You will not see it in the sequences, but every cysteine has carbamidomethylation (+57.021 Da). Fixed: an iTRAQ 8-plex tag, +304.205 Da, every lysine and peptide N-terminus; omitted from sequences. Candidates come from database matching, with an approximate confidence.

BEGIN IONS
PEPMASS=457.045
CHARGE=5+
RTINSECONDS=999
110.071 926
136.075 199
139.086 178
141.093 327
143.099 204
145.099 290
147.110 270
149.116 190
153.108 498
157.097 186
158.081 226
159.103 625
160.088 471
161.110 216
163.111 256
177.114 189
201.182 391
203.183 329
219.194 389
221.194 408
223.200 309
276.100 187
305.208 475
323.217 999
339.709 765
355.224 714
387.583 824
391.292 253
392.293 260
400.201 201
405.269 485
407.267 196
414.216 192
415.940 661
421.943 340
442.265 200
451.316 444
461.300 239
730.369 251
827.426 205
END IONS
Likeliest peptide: HCADHPKPPEETVR
ID confidence: 0.60
Could also be: none close
Peak identities: y6 at 730.369, y7 at 827.426, y7^2+ at 414.216, b1 at 442.265, imm H at 110.071

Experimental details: The sample was taken from Penaeus vannamei. Sample details: material: hepatopancreas; treatment: white spot syndrome virus infection; time: 12 h post infection. Proteins were digested with trypsin. MS instrument: Q Exactive HF.